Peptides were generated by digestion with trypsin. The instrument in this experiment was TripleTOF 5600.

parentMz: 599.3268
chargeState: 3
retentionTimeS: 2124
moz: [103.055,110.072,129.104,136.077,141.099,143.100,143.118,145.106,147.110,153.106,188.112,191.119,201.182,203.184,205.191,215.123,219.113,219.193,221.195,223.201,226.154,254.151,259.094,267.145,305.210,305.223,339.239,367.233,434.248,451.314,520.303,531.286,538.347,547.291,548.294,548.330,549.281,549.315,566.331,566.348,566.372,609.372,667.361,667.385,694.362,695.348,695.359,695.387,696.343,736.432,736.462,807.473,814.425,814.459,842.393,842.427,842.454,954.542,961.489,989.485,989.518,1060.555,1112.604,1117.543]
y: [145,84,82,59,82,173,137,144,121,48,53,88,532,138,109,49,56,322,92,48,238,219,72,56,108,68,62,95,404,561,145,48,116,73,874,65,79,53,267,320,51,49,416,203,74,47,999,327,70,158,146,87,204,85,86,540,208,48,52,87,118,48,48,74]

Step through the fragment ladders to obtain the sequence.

A neutral mass of 1794.959 Da follows from the precursor at m/z 599.3268 with charge 3+.

Start at 19.018 (water plus a proton) and follow the y series from the C-terminus:
y1 451.314: +432.296 = K(+304.21)
y2 566.348: +115.034 = D
y4 736.462: +170.114 = a mass that would fit A + V, or G + L/I
Subtract the last y ion from the whole peptide (MH+): 1059.50 = an unresolved gap

b ions, from the N-terminus, starting at a proton (1.007):
b1 434.248: +433.241 = E with the terminal +304.21
b2 548.294: +114.046 = N
b3 695.359: +147.065 = F
b4 842.427: +147.068 = F
b? 1117.543: +275.116 = a mass that would fit F + Q
Last b ion to MH+ minus water: 660.41 = an unresolved gap

Given the precursor mass, the b ion at 842.427 and the y ion at 736.462 break bonds that are 218.08 apart: a mass that would fit A + M(+15.99), or M + S
Given the precursor mass, the b ion at 1117.543 and the y ion at 736.462 break bonds that are 57.03 apart: G
Given the precursor mass, the b ion at 1117.543 and the y ion at 566.348 break bonds that are 113.08 apart: L/I

Sequence with mass gaps: [iTRAQ8plex]-ENFF[218.08 Da]GLDK[iTRAQ8plex]. Each L may be isoleucine.

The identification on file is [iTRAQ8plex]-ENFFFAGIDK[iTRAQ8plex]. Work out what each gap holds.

FA accounts for the 218.08 gap (calc. 218.106).
Whole peptide: calculated 1794.977 Da, measured 1794.959.

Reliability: 99%
Assignments:
  305.210 cleaved tag
  434.248 b1+
  451.314 y1+
  520.303 a2+
  548.294 b2+
  548.330 y2-H2O+
  549.315 y2-NH3+
  566.348 y2+
  667.361 a3+
  695.359 b3+
  736.462 y4+
  807.473 y5+
  842.427 b4+
  954.542 y6+
  989.518 b5+
  1060.555 b6+
  1117.543 b7+